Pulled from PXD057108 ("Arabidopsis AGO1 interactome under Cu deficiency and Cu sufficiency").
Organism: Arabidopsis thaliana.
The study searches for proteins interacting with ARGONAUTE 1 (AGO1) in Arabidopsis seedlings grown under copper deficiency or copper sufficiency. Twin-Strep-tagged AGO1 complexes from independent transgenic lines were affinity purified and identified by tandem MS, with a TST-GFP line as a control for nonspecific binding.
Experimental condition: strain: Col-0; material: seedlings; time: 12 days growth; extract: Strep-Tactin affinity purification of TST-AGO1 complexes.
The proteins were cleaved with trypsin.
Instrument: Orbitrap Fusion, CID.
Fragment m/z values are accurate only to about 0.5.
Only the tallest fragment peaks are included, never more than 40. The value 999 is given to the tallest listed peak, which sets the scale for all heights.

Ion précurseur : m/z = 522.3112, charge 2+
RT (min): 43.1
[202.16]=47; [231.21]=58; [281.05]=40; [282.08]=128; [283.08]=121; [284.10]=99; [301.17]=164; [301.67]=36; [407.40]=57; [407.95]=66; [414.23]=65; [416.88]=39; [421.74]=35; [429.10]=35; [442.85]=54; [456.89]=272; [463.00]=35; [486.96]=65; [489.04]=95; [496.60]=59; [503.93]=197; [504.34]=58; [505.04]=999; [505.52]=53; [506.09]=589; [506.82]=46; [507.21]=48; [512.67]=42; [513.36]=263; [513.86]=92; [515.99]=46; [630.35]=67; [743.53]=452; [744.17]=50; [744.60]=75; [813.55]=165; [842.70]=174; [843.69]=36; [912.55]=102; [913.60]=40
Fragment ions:
m/z 231.21: y2 +VI
m/z 630.35: y6
m/z 743.53: y7 +I
m/z 842.70: y8 +V
m/z 421.74: y8^2
m/z 202.16: b2 +NS
m/z 301.17: b3 +V
m/z 414.23: b4 +I
m/z 813.55: b8
m/z 912.55: b9 +V
m/z 513.36: p-18^2
m/z 843.69: y8+i
m/z 913.60: b9+i
Candidate: NSVIKDGVVI
Reliability: confident, 99%
Modifications: none
Molecular formula: C46H82N12O15
Precursor mass error: +5.3 ppm
Intensity explained: 32%
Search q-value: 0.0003
Stretches of unproven order: N1-S2, K5-V8